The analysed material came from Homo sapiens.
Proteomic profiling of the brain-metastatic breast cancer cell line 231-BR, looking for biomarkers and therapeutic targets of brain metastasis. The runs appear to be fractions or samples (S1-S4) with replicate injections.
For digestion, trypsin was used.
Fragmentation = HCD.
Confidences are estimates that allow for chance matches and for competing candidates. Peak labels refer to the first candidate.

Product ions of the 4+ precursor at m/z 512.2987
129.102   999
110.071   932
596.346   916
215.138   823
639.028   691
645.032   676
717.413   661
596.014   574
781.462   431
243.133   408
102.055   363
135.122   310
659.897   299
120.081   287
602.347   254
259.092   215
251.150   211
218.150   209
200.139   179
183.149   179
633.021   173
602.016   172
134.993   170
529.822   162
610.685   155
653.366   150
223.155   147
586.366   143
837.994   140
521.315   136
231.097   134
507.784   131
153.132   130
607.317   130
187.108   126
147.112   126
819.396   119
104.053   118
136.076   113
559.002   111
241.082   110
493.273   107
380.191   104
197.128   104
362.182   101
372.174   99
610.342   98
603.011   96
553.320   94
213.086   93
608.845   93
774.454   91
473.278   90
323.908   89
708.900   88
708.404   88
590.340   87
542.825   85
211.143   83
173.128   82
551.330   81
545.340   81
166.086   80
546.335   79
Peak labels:
147.112: y1
218.150: y2
473.278: y8²⁺
529.822: y9²⁺
586.366: y10²⁺
659.897: y11²⁺
717.413: y12²⁺
781.462: y13²⁺
521.315: y13³⁺
837.994: y14²⁺
559.002: y14³⁺
602.016: y15³⁺
645.032: y16³⁺
243.133: b2
372.174: b3
610.342: b15³⁺
129.102: y1-H2O
200.139: y2-H2O
708.404: y12-H2O²⁺
708.900: y12-NH3²⁺
215.138: a2
507.784: precursor-H2O⁴⁺
102.055: imm E
120.081: imm F
602.347: y15³⁺ M+1
Plausible peptides:
- IEEIKDFLLTARRKDAK	0.99
Protein: Large ribosomal subunit protein eL38 (RPL38, P63173); Residues whose order the peaks leave open: T10-D15